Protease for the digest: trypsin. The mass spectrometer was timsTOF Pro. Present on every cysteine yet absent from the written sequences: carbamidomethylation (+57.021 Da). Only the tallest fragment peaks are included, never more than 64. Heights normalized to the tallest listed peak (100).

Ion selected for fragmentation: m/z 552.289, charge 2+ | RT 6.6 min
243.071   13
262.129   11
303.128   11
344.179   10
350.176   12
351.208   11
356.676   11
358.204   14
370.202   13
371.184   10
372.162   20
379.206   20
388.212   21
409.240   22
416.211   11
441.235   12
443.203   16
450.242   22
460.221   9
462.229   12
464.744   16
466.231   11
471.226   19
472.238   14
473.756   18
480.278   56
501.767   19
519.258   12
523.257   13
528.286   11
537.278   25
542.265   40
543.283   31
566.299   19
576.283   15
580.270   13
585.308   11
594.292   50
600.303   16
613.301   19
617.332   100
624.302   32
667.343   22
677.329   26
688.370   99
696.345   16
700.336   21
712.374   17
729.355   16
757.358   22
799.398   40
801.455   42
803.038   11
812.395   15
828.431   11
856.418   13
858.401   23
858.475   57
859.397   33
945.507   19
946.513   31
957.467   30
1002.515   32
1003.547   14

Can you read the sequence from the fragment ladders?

Precursor at m/z 552.289 and 2+, hence neutral mass 1102.563 Da.

Take water plus a proton (19.018) as the start and read the y series from the C-terminus:
y ion 409.240: +390.222 = residues left unassigned
y ion 480.278: +71.038 = A
y ion 617.332: +137.054 = H
y ion 688.370: +71.038 = A
y ion 801.455: +113.085 = L/I
y ion 858.475: +57.020 = G
y ion 945.507: +87.032 = S
y ion 1002.515: +57.008 = G
The last y ion falls 101.06 short of MH+, which corresponds to T

From a start of one proton (1.007), the b ions read from the N-terminal end:
b ion 303.128: +302.121 = residues left unassigned
b ion 416.211: +113.083 = L/I
b ion 624.302: +208.091 = a gap consistent with A + H
b ion 858.401: +234.099 = a gap consistent with A + Y, or F + S, or H + P
b ion 957.467: +99.066 = V
Step from the final b ion to the whole peptide (MH+ - H2O): 128.09 = K

Given the precursor mass, the b ion at 858.401 and the y ion at 409.240 break bonds that are 163.06 apart: Y

The peptide assignment is TGSGLAHAYVK, for which the calculated mass is 1102.577 Da. The ladders do not distinguish L from I.

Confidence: almost certain
Labelled peaks:
409.24	y3
480.28	y4
617.33	y5
688.37	y6
801.46	y7
858.48	y8
945.51	y9
1002.52	y10
501.77	y10^2+
303.13	b4
416.21	b5
624.30	b7
858.40	b9
957.47	b10
600.30	y5-NH3
464.74	y9-NH3^2+
677.33	b8-H2O
388.21	a5
543.28	precursor-H2O^2+
372.16	HAY internal
379.21	GLAH internal